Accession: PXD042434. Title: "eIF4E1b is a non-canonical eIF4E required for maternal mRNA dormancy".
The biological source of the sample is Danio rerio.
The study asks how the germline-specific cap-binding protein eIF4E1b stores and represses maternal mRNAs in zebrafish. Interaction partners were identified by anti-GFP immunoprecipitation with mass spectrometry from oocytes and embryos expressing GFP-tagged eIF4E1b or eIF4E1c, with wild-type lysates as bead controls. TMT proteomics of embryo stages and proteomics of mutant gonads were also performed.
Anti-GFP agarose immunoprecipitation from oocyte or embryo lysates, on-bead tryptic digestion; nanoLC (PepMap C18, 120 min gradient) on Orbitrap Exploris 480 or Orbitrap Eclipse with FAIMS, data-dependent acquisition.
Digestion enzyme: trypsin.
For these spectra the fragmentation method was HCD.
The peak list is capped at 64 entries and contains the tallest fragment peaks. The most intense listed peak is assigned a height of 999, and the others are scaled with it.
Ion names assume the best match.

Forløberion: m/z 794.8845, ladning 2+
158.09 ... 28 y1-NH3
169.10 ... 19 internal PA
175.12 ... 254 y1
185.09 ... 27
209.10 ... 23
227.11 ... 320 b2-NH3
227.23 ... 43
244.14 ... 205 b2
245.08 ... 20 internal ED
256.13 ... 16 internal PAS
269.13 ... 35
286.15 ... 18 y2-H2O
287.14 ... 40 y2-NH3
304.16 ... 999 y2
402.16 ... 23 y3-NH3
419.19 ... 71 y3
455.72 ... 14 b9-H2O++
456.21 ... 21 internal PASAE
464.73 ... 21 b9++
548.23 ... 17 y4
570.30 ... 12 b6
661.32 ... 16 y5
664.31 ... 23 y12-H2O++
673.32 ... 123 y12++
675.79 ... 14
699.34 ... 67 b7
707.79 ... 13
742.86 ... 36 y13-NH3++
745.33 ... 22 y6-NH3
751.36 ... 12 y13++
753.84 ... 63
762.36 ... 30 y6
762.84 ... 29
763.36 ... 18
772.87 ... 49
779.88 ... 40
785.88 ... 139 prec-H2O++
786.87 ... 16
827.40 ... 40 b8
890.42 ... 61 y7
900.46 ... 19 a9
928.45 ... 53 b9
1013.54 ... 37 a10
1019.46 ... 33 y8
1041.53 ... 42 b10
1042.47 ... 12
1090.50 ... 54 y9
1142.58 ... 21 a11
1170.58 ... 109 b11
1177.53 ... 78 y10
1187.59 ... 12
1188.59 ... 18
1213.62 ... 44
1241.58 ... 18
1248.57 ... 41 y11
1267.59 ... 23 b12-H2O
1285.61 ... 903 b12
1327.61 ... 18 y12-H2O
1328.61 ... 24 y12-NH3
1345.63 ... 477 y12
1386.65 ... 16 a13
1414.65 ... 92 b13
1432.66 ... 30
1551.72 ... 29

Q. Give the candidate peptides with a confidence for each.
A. SRPASAEQTIEDER, probability 99%

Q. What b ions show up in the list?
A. b2, b6, b7, b8, b9, b10, b11, b12 and b13.

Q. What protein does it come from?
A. Zona pellucida sperm-binding protein 1/4 Ig-like domain-containing protein (LOC100334195, A0A8M9PAR4), residues 62 to 75 (not unique: other genes encoding it, 6).